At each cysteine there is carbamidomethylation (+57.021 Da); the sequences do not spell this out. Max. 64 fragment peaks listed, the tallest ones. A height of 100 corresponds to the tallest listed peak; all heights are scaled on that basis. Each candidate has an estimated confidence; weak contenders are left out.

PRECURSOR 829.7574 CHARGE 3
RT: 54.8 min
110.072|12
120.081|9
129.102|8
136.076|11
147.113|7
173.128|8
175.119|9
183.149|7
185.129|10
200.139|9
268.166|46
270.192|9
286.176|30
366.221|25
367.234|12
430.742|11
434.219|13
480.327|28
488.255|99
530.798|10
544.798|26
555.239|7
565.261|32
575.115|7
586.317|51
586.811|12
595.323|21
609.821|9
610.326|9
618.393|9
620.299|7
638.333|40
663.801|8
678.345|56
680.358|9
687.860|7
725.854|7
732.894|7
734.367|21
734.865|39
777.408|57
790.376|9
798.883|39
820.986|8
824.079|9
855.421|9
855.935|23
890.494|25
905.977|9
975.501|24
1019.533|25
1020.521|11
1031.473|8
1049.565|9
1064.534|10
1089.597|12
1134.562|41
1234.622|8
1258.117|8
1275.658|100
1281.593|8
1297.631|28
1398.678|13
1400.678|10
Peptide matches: {"RIPIHNEDITYDELVLMMQR selected as M+1": "90%"}
PTMs: none
Theoretical neutral mass: 2485.2458 Da
Explained intensity: 60%
Backbone bonds with an ion: 15 of 19
Source protein: Protein TFG (TFG, Q92734)
Species: Homo sapiens
Order not shown by the fragments: R1-I2, P3-I4, H5-N6, M18-Q19
Identified fragments: 488.255 (b8^2), 777.408 (y6), 678.345 (y5), 586.317 (b10-H2O^2), 1134.562 (y9), 734.865 (b12^2 isotope), 798.883 (b13^2), 565.261 (y4), 1297.631 (y10), 480.327 (b4), 544.798 (b9^2), 366.221 (b6^2), 890.494 (y7), 1019.533 (y8), 975.501 (b8), 734.367 (b12^2), 595.323 (b10^2), 1398.678 (y11), 434.219 (y3), 586.811 (b10-NH3^2), 110.072 (immonium H), 136.076 (immonium Y), 430.742 (b7^2), 175.119 (y1), 855.421 (b14^2), 790.376 (b13-NH3^2), 270.192 (b2), 725.854 (b12-NH3^2)

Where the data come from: The sample comes from Homo sapiens. Digested with trypsin. The fragmentation method was HCD.